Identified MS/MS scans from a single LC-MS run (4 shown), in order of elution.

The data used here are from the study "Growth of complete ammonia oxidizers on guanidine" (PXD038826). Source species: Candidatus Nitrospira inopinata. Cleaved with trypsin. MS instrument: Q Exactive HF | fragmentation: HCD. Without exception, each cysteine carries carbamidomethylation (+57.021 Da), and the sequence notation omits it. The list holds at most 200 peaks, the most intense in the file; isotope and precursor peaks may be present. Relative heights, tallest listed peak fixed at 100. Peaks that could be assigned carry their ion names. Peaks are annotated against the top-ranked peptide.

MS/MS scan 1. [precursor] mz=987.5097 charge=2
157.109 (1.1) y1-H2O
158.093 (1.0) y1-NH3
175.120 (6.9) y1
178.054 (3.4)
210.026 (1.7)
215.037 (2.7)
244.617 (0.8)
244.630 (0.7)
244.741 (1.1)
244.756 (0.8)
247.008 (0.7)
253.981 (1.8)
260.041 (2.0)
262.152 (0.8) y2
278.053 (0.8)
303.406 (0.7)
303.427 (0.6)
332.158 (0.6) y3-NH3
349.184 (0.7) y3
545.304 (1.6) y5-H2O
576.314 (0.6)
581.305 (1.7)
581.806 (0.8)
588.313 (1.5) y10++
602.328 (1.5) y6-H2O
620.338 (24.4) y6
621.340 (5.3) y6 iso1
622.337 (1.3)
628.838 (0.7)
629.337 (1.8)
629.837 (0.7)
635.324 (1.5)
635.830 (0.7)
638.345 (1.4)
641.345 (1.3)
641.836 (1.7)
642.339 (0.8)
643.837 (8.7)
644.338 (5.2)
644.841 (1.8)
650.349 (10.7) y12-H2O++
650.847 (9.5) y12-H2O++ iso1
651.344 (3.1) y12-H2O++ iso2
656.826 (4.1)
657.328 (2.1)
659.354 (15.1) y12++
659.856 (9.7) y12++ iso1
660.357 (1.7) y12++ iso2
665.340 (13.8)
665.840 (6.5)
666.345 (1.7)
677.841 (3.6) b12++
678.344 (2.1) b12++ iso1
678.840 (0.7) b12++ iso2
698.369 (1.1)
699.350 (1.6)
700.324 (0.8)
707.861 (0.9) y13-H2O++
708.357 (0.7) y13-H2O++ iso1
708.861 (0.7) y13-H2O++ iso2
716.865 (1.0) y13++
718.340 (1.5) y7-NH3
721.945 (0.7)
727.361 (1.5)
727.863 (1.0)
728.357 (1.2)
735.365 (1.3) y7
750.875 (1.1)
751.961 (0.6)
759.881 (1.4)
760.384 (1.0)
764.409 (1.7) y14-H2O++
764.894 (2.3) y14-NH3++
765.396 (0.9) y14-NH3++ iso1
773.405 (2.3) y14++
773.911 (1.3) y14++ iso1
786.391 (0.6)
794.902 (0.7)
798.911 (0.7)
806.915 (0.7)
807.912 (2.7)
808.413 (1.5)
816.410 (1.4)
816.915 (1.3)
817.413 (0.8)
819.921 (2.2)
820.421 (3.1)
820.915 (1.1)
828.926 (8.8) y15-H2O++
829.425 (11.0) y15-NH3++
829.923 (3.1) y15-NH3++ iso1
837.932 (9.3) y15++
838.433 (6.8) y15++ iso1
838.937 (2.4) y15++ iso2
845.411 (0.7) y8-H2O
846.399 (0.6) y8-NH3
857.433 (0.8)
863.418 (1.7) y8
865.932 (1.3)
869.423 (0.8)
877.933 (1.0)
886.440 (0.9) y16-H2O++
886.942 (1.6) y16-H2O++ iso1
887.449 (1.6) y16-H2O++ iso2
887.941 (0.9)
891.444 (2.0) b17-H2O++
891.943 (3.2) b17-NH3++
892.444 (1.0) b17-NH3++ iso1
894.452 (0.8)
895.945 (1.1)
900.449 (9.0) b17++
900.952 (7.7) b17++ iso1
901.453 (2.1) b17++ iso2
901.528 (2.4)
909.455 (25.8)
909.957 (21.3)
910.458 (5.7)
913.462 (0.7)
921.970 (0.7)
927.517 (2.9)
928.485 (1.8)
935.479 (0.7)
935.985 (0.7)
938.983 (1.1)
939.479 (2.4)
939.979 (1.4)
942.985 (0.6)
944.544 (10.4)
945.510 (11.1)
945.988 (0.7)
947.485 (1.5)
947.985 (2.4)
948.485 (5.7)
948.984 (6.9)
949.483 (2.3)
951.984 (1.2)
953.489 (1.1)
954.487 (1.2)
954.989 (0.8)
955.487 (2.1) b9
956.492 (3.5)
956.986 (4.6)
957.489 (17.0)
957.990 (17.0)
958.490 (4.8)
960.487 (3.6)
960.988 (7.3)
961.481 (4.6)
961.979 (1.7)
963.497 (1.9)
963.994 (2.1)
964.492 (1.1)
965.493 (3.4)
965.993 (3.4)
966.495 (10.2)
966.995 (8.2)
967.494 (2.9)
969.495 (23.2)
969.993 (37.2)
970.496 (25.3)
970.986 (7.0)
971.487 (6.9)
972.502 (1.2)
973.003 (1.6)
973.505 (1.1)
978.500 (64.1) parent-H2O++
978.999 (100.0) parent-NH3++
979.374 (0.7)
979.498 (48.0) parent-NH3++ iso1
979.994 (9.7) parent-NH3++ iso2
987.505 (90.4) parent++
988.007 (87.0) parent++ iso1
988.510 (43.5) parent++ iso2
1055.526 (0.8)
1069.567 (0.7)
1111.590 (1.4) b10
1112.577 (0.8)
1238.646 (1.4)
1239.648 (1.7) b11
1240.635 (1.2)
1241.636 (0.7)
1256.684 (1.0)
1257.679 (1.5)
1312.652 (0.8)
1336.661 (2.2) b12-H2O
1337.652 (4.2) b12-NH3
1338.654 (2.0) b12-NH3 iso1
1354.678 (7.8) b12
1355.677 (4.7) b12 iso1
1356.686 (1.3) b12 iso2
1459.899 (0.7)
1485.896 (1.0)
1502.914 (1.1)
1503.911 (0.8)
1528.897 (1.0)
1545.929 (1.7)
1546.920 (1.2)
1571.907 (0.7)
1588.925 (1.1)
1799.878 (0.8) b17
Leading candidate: LADELDAARRQN(deam)GTLSSR (prob. 0.99)
Mass error: +6.2 ppm
Matched intensity: 60%
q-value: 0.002
Order not shown by the fragments: L1-D3, G13-L15

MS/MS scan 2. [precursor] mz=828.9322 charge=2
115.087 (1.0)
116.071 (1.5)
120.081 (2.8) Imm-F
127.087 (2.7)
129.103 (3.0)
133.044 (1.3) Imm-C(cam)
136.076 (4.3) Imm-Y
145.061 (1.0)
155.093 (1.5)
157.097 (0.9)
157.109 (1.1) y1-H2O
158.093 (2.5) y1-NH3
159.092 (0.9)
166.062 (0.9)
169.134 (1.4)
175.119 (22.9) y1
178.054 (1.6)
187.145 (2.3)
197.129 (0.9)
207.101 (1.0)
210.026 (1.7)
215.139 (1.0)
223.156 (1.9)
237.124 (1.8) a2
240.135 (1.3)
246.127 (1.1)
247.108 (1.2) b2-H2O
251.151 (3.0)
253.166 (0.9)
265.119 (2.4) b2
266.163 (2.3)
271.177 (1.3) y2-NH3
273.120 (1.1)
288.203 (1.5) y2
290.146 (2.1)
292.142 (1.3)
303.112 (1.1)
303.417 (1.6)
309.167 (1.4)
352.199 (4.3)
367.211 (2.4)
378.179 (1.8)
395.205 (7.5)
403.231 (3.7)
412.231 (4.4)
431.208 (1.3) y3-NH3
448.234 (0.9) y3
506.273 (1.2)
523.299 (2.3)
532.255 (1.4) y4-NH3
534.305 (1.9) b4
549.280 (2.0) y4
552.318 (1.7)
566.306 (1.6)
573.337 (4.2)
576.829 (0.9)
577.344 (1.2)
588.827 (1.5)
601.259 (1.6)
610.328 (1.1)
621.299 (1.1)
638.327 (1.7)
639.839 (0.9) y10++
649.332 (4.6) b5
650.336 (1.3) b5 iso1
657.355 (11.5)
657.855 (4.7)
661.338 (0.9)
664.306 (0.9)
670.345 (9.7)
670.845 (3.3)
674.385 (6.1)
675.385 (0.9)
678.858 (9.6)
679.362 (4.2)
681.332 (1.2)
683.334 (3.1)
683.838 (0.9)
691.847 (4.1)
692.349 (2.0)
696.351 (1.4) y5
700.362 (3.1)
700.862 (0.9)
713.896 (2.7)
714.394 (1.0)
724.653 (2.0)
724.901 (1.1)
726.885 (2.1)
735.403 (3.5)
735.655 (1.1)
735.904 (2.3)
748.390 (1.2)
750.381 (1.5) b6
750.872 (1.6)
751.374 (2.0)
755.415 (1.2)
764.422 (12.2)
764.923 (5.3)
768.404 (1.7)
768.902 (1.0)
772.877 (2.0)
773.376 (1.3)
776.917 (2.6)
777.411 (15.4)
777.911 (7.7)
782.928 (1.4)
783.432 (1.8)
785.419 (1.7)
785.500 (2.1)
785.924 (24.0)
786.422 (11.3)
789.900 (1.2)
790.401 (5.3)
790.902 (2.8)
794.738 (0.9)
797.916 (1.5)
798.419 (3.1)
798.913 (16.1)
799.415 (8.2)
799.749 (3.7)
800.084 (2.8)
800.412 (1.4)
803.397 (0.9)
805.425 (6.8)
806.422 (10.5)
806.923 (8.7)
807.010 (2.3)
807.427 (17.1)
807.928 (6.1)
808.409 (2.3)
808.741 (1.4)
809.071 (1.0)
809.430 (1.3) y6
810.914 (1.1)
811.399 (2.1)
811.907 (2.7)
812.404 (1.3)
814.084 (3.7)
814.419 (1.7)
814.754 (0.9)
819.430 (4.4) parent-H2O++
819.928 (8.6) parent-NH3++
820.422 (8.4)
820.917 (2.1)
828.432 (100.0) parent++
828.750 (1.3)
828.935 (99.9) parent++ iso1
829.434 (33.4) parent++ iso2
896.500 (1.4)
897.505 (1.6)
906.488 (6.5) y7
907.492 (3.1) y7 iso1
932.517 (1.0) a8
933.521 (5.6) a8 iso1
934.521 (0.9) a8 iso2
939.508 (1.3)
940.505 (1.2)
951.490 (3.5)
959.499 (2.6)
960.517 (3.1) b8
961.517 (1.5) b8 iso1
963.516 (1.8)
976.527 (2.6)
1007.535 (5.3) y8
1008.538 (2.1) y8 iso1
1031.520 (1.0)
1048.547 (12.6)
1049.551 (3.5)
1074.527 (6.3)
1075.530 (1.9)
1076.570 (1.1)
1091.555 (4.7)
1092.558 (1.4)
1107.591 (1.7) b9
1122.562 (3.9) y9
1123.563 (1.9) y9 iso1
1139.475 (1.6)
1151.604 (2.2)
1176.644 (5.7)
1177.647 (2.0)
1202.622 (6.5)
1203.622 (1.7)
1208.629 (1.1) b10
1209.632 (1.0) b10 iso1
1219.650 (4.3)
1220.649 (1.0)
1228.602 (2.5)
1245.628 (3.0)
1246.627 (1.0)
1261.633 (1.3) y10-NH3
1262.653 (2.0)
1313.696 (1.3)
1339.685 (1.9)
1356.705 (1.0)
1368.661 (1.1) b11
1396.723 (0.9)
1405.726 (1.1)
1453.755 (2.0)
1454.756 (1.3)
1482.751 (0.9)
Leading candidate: YTLRDTPIFTCIR selected as M+1 (prob. 0.90)
Matched intensity: 42%
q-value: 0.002
Order not shown by the fragments: Y1-T2

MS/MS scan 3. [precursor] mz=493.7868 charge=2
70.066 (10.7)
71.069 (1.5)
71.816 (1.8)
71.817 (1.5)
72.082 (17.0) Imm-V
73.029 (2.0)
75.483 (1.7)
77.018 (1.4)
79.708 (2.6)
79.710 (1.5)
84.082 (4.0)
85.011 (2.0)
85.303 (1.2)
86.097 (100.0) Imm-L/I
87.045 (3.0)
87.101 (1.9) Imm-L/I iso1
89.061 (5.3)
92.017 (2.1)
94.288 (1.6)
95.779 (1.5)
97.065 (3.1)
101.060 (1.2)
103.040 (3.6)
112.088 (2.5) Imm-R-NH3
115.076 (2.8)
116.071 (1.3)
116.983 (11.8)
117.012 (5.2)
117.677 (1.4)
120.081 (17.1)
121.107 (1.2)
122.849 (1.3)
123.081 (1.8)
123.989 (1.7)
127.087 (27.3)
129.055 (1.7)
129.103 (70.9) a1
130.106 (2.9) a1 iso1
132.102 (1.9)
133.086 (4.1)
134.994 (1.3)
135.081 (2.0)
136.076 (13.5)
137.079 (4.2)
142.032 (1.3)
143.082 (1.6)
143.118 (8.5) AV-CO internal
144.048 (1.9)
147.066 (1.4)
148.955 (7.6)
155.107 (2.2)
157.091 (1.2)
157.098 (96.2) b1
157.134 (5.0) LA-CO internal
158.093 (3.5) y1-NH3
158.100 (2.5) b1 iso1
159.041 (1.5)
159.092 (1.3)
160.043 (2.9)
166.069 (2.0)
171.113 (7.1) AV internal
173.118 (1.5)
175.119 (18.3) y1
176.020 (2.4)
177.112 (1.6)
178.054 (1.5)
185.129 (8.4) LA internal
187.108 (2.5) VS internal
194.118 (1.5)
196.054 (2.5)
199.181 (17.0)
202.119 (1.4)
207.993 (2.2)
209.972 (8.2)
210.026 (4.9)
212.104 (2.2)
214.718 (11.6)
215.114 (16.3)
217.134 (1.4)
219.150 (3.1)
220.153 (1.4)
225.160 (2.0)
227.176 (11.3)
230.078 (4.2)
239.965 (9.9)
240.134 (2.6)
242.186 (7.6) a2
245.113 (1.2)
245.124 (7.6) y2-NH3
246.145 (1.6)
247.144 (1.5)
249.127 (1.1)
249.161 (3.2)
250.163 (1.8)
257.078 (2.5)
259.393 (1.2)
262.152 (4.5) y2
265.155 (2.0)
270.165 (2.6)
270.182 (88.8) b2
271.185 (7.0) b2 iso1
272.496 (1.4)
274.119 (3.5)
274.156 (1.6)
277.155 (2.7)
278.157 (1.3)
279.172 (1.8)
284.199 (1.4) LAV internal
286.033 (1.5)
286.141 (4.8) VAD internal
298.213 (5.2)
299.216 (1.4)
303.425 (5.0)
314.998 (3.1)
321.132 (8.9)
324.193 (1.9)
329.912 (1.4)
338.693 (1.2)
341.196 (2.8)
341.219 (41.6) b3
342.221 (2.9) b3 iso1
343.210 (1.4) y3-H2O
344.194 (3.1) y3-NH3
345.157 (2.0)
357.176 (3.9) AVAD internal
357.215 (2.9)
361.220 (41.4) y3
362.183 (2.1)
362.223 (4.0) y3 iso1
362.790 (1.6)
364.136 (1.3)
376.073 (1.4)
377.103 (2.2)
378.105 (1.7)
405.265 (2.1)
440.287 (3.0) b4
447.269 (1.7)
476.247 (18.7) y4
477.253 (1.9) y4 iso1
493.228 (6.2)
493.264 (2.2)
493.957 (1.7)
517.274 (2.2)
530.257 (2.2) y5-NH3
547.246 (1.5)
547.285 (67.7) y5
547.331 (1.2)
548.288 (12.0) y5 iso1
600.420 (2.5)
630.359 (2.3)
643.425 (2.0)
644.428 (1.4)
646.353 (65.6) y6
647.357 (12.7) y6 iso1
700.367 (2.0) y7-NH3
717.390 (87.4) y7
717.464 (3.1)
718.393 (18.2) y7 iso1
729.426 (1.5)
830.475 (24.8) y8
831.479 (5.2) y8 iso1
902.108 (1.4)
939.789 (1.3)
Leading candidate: (carb)-LLAVADVSR (prob. 0.90)
Mass error: +3.4 ppm
Matched intensity: 69%
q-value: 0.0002
Order not shown by the fragments: none

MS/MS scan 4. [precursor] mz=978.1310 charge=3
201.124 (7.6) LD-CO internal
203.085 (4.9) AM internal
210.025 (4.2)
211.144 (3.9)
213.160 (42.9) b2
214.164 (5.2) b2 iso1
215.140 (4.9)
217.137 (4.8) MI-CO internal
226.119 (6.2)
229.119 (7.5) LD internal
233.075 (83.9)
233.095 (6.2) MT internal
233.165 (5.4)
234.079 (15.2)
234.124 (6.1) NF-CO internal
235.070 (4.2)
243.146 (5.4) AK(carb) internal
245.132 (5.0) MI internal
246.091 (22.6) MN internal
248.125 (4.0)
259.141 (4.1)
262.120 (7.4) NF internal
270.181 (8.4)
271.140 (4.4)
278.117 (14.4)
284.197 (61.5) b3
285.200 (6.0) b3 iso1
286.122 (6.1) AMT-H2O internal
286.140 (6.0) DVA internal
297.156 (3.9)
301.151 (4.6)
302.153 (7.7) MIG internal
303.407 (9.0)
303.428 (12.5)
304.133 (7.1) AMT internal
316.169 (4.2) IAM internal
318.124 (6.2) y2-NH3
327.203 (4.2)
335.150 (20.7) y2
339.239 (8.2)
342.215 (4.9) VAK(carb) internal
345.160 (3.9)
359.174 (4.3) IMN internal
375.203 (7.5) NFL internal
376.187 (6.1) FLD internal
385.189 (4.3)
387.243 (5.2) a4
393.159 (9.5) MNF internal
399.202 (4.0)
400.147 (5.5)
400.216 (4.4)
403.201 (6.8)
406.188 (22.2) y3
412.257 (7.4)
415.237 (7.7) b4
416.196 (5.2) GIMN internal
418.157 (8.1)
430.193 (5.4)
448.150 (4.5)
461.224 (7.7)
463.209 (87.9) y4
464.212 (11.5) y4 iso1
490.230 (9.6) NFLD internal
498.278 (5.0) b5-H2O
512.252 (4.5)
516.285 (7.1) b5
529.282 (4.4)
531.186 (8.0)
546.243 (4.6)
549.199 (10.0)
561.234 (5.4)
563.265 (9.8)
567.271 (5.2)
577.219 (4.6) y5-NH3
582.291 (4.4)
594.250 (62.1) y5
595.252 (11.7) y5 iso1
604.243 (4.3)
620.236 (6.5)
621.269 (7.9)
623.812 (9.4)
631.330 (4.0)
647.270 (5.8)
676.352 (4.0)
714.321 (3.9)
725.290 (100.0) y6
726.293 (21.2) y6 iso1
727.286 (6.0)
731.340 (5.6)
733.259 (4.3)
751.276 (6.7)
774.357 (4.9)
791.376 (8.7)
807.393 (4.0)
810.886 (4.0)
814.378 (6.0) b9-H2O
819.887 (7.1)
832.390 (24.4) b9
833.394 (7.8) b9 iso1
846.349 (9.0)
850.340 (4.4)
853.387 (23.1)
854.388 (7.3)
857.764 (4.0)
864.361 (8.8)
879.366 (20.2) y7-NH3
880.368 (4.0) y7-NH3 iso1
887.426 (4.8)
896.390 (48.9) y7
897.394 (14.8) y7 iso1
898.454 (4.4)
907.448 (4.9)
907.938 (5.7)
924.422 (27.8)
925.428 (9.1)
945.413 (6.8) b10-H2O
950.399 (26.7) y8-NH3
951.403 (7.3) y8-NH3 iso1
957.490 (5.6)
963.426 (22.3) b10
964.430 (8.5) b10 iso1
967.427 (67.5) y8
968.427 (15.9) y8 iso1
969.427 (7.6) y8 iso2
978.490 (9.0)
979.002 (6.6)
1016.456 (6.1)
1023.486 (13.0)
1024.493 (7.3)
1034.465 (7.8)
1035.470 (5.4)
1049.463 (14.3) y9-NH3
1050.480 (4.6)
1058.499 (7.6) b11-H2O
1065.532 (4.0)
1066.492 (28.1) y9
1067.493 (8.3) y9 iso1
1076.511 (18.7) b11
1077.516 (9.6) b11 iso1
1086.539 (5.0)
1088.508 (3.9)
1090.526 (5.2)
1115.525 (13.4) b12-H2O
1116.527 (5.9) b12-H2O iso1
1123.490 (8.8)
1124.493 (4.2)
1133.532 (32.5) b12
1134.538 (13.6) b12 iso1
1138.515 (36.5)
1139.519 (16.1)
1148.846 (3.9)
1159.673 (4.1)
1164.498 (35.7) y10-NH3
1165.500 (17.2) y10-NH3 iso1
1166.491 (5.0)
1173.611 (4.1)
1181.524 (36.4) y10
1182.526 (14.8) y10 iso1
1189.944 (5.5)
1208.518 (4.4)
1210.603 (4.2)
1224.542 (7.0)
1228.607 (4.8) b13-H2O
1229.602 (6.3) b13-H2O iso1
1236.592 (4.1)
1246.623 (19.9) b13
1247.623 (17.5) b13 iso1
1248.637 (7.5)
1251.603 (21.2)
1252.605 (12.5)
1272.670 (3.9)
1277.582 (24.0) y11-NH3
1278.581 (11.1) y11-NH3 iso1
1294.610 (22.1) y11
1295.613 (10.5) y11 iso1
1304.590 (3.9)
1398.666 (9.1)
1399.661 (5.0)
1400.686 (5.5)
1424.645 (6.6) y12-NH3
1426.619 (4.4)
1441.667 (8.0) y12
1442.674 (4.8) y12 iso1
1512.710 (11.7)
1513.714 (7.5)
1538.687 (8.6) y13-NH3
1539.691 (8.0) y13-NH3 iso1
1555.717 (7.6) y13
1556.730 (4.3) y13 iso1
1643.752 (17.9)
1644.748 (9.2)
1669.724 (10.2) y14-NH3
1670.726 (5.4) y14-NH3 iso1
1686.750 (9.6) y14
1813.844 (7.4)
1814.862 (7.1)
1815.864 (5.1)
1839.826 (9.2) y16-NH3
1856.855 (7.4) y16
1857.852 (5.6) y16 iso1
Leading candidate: VIAMTGGSDMIGIMNFLDVAK(carb)MMGACR (prob. 0.90)
Mass error: +3.6 ppm
Matched intensity: 62%
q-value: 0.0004
Order not shown by the fragments: V1-I2, G6-D9, C26-R27